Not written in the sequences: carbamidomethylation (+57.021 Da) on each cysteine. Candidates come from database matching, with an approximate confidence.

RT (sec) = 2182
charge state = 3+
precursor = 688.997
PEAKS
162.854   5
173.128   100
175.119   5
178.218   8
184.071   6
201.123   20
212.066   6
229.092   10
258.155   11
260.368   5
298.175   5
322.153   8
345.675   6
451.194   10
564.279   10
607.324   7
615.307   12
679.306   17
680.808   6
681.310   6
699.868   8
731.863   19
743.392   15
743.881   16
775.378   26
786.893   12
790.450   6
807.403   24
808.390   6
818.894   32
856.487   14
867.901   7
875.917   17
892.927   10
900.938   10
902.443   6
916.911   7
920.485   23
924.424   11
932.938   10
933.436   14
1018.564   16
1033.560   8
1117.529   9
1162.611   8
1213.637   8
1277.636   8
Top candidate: SLNNSSGQDEIIKDIEM[+15.9949]R (99%)
Mods: oxidation on M17
Formula: C83H141N25O34S
Monoisotopic mass: 2063.9793 Da
Protein's organism: Flavobacterium johnsoniae
Stretches of unproven order: S1-L2, G7-Q8
Marked peaks: 173.13: a2, 175.12: y1, 201.12: b2, 229.09: NN internal, 258.16: y2-CH4SO, 322.15: y2, 451.19: y3, 564.28: y4, 615.31: y5-CH4SO, 679.31: y5, 699.87: y12-CH4SO 2+, 731.86: y12 2+, 775.38: y13 2+, 786.89: y14-CH4SO 2+, 807.40: y6, 818.89: y14 2+, 856.49: y7-CH4SO, 875.92: y15 2+, 900.94: y16-CH4SO 2+, 920.49: y7, 924.42: y16-NH3 2+, 932.94: y16 2+, 933.44: y16 2+ M+1, 1033.56: y8, 1162.61: y9, 1213.64: y10-CH4SO, 1277.64: y10

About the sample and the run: The sample material stems from Flavobacterium johnsoniae UW101. The sample: strain: UW101; extract: SDS-PAGE gel bands, trypsin digest. The protease here was trypsin. Instrument used: Orbitrap Fusion Lumos.